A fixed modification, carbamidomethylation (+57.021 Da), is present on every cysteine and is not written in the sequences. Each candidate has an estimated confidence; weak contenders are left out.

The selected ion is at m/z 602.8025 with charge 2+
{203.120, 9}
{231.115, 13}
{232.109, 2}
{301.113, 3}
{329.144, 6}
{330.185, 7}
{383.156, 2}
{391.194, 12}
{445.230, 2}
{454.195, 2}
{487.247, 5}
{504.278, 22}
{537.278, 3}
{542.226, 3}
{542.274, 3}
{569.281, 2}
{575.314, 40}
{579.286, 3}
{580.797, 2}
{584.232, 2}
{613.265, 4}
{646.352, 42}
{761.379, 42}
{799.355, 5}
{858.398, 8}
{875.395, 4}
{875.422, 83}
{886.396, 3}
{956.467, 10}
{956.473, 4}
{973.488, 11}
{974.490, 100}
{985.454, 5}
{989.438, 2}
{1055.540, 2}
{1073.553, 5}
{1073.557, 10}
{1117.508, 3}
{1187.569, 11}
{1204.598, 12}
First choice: MVVNDAALTDR, firm
Modified residues: none
Intensity explained: 85%
Backbone bonds with an ion: 8 of 10
Species: Caulobacter vibrioides
Neutral mass: 1203.590 Da
Labelled peaks: y3 +TDR (391.194); y4 +L (504.278); y5 +A (575.314); y6 +A (646.352); y7 +D (761.379); y8 +N (875.422); y9 +V (974.490); y10 +V (1073.557); y10++ (537.278); b2 +MV (231.115); b3 +V (330.185); y4-NH3 (487.247); y8-NH3 (858.398); y9-H2O (956.473); y10-H2O (1055.540); b5-NH3 (542.226); b6-NH3 (613.265); a2 (203.120); prec (1204.598); int(NDA) (301.113); int(VND) (329.144)

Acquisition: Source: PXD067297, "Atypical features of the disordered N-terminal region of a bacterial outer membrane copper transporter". The material is from Caulobacter vibrioides NA1000. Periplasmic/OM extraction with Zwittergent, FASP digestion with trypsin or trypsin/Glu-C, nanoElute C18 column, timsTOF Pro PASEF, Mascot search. Sample details: strain: NA1000; medium: PYE. The enzyme used for digestion was trypsin. Instrument = timsTOF Pro.